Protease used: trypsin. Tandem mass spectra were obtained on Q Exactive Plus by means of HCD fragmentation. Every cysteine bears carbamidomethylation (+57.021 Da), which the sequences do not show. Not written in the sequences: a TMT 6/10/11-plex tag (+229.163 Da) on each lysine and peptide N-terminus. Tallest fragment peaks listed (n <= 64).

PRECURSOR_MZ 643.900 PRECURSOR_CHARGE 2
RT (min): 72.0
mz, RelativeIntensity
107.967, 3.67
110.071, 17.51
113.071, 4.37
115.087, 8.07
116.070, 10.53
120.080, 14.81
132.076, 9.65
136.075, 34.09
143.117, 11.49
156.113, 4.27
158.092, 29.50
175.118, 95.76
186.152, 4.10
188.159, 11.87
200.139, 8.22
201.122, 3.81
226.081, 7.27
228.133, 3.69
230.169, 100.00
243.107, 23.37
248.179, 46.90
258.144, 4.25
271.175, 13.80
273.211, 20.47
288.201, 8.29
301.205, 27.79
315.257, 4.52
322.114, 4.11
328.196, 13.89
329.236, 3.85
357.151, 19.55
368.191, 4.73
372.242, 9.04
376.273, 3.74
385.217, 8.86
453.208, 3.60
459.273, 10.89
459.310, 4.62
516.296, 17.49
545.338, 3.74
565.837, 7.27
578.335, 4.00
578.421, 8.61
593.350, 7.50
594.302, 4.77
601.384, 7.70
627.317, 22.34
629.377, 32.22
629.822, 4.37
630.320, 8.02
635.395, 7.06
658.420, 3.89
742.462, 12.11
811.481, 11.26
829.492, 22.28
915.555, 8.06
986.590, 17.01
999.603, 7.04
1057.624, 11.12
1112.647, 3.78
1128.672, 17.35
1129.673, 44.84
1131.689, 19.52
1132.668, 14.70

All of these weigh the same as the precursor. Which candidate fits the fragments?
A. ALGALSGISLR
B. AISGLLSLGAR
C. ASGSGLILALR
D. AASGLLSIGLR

Pick D, AASGLLSIGLR. Match counts for b and y ions: 7 for A, 3 for B, 5 for C and 14 for D.

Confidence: 99%
Matched peaks:
m/z 158.09: y1-NH3
m/z 175.12: y1
m/z 230.17: whole tag
m/z 258.14: int SGL
m/z 271.18: y2-NH3
m/z 273.21: a1
m/z 288.20: y2
m/z 301.21: b1
m/z 328.20: y3-NH3
m/z 372.24: b2
m/z 459.27: b3
m/z 516.30: b4
m/z 545.34: y5
m/z 601.38: a5
m/z 629.38: b5
m/z 658.42: y6
m/z 742.46: b6
m/z 811.48: b7-H2O
m/z 829.49: b7
m/z 915.56: y9
m/z 986.59: y10
m/z 999.60: b9